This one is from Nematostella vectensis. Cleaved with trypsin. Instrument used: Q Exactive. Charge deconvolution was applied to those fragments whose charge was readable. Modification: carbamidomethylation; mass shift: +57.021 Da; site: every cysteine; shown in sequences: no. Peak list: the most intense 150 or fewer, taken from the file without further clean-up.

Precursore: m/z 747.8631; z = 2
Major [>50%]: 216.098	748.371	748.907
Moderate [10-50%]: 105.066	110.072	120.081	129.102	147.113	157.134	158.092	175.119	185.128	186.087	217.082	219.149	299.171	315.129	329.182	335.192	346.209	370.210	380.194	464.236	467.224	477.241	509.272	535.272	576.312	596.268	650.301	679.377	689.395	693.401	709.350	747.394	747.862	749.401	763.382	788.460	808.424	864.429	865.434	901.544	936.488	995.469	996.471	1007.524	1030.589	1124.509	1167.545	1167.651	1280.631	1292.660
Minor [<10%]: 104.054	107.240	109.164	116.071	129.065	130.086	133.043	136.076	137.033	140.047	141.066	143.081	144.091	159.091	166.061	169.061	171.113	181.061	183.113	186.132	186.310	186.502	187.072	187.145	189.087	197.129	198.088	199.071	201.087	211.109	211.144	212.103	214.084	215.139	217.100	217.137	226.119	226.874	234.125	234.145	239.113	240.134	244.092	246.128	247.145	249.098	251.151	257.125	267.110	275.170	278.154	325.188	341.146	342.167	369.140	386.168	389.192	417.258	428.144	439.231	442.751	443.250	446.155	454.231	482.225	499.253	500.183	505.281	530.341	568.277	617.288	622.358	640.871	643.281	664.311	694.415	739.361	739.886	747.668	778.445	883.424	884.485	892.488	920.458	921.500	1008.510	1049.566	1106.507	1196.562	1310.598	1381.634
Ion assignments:
- 175.119: y1 +R
- 417.258: y3 +NK
- 530.341: y4 +L
- 693.401: y5 +Y
- 808.424: y6 +D
- 936.488: y7 +Q
- 1049.566: y8 +I
- 1292.660: y11 +GGE
- 446.155: b5
- 158.092: y1-NH3
- 428.144: b5-H2O
- 739.361: precursor-NH3^2
- 747.862: precursor^2
- 136.076: Imm-Y
Best hit: SDGGEIQDYLNKR
Est. probability: 0.90
Mods: none; Molecular formula: C62H99N19O24; Intensity explained: 10%; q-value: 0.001; Organism: Nematostella vectensis; Residues the ladder does not order: S1-D2, G3-E5, N11-K12